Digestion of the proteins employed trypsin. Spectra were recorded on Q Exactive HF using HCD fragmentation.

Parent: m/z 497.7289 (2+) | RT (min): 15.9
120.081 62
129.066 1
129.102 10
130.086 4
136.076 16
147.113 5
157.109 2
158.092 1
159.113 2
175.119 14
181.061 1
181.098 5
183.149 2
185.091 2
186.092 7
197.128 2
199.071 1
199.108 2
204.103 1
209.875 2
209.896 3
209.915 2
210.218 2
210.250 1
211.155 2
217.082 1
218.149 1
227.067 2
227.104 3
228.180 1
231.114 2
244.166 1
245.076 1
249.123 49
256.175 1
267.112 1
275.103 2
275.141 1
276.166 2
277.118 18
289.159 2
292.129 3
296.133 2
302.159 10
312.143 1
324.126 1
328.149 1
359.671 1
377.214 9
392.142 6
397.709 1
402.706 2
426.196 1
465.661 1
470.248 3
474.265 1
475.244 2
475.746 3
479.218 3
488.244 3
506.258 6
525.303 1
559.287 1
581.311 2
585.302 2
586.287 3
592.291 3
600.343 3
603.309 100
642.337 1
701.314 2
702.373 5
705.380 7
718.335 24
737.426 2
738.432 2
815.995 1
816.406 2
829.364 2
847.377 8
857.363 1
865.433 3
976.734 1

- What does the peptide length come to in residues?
  8 residues.

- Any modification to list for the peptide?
  No modifications to list.

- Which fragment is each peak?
  175.119 y1; 276.166 y2; 377.214 y3; 506.258 y4; 603.309 y5; 302.159 y5++; 718.335 y6; 359.671 y6++; 847.377 y7; 277.118 b2; 392.142 b3; 157.109 y1-H2O; 158.092 y1-NH3; 488.244 y4-H2O; 585.302 y5-H2O; 586.287 y5-NH3; 701.314 y6-NH3; 829.364 y7-H2O; 249.123 a2; 199.108 int PE-CO; 217.082 int ED-CO; 227.067 int ED-H2O; 227.104 int PE; 245.076 int ED; 328.149 int PET; 120.081 immonium F

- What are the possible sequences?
  FEDPETTR
Confidence: 99%
Lower-ranked matches: -

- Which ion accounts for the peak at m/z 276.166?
  m/z 276.166 is assigned as y2, that is, the last 2 residues (TR), charge 1+.

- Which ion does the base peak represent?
  Ion y5 is the peak at m/z 603.309: the last 5 residues (PETTR), charge 1+.

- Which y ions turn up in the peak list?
  y1, y2, y3, y4, y5, y6 and y7.